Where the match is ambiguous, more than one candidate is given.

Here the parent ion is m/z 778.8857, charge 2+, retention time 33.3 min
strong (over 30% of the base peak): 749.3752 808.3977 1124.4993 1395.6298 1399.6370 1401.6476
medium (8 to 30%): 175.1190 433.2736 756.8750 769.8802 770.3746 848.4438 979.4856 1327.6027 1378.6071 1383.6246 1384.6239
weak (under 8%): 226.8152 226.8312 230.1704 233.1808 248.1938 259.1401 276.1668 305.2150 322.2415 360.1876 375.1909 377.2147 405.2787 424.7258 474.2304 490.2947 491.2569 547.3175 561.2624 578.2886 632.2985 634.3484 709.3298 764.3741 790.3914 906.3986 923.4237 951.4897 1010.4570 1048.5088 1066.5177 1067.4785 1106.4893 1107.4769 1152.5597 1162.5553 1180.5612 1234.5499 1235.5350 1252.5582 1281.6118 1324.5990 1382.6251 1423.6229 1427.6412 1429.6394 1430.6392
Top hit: (tmtpro)-QGGSDVMSNTTR
Estimated probability: 99%
Other candidates: nothing close
Modified residues: a TMTpro tag on the N-terminus
Molecular formula: C55[13C]7H106N18[15N]2O24S
Calculated monoisotopic mass: 1555.7585 Da
Explained intensity: 46%
Bond coverage: 11 of 11
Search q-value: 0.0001
What each peak is:
  808.3977 y7
  1124.4993 y11
  749.3752 b5
  433.2736 b1
  848.4438 b6
  770.3746 p-NH3 2+
  769.8802 p-H2O 2+
  175.1190 y1
  979.4856 b7
  709.3298 y6
  405.2787 a1
  305.2150 cleaved tag
  1067.4785 y10
  474.2304 y4-NH3
  1180.5612 b9
  578.2886 y5
  1066.5177 b8
  490.2947 b2
  259.1401 y2-NH3
  377.2147 y3
  491.2569 y4
  561.2624 y5-NH3
  923.4237 y8
  1010.4570 y9
  634.3484 b4
  276.1668 y2
  360.1876 y3-NH3
  1048.5088 b8-H2O
  547.3175 b3
  906.3986 y8-NH3
  1107.4769 y11-NH3
  790.3914 y7-H2O
  1281.6118 b10
  1152.5597 a9
  1106.4893 y11-H2O
  951.4897 a7
  1162.5553 b9-H2O

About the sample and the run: The proteins had been digested by trypsin. For these measurements the instrument was Orbitrap Fusion Lumos.